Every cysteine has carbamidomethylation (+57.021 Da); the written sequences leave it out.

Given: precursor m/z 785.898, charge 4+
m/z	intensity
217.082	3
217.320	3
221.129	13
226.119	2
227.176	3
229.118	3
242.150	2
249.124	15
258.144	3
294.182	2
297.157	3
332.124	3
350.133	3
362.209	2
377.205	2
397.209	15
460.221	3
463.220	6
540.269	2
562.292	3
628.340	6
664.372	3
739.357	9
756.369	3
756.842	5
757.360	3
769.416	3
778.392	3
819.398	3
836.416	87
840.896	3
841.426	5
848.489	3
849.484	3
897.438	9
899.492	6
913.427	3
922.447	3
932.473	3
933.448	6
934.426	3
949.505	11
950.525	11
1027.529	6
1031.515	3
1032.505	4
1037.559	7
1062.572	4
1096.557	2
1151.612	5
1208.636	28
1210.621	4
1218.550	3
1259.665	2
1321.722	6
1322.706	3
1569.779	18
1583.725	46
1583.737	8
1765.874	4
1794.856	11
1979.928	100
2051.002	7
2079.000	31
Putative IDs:
- DSFIVYQGHHGDVGAPIADVILPGAAYTEK (very high, 99%)
Chemical formula: C143H214N36O44
Intensity explained: 70%
Ions assigned: b19 1979.928 | y8 836.416 | b15 1583.725 | b20 2079.000 | y24++ 1208.636 | int. PIAD 397.209 | y9 949.505 | y19++ 950.525 | y7 739.357 | b17++ 897.438 | a20 2051.002 | b4 463.220 | b14++ 756.842 | y10 1062.572 | b3 350.133 | b5 562.292 | y8-NH3 819.398 | b3-H2O 332.124 | int. PGAA 297.157 | y9-NH3 932.473 | b16++ 840.896 | y2-H2O 258.144 | int. IL 227.176 | int. PGAAY 460.221 | int. GAP 226.119 | y3 377.205 | y12-NH3 1259.665 | y4 540.269 | b21++ 1096.557

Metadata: The sample material stems from Danio rerio. Sample conditions: material: regenerating mandible tissue. The protein sample was treated with trypsin for digestion. Recorded on Q Exactive HF. Fragments with a clear isotope pattern were recalculated as singly charged ions.